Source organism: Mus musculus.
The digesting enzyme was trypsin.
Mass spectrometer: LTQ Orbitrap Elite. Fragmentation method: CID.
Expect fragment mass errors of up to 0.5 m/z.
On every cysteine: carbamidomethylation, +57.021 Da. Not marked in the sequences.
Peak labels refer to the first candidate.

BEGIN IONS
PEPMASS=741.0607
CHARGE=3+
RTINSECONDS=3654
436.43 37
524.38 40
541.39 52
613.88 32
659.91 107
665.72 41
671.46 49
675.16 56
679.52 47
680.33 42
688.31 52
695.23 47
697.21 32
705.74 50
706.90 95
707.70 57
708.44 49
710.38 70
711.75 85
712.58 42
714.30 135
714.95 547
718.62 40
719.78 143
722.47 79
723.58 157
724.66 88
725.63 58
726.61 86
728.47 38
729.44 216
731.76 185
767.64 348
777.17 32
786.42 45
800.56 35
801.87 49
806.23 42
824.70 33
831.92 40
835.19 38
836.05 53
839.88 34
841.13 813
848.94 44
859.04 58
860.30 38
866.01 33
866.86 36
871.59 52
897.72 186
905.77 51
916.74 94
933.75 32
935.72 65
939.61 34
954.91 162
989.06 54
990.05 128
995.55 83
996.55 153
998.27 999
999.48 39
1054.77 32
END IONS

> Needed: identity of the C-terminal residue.
It is lysine (K).

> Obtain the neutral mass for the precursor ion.
2220.160 Da, found by subtracting 1.00728 from the m/z and multiplying the difference by 3.

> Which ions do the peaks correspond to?
y8 800.56, y9 +A 871.59, y15(2+) 731.76, y16(2+) +A 767.64, y17(2+) +F 841.13, y18(2+) +L 897.72, y19(2+) +N 954.91, y20(2+) +S 998.27, b5 541.39, b6 +F 688.31, b14(2+) 711.75

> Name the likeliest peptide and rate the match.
{"LLSNLFANYAGADAPADKGKGK": 0.98}